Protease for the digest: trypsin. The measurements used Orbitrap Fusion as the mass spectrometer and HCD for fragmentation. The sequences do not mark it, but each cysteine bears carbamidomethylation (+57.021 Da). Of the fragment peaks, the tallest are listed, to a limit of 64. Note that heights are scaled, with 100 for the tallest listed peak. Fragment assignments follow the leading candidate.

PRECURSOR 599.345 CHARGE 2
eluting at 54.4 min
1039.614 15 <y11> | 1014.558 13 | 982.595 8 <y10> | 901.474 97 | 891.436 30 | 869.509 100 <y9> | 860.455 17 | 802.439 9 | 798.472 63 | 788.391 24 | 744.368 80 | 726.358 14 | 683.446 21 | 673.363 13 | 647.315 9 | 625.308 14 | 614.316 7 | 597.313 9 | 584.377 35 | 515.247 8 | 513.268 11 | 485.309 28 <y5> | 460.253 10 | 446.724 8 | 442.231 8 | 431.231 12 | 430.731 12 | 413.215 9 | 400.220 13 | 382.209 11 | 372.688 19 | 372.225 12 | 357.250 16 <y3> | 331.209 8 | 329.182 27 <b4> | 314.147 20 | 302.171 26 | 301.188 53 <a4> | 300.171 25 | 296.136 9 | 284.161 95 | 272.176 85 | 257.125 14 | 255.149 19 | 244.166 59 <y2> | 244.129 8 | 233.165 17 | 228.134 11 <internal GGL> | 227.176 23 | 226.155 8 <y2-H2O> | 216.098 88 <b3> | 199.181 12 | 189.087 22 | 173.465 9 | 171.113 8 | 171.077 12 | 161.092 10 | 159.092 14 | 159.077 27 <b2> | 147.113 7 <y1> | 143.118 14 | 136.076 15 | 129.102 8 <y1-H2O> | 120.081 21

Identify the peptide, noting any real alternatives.
TGGLGDVIGALPK
Match probability: 90%
Runners-up: TGGLGDIVGALPK, probability 10%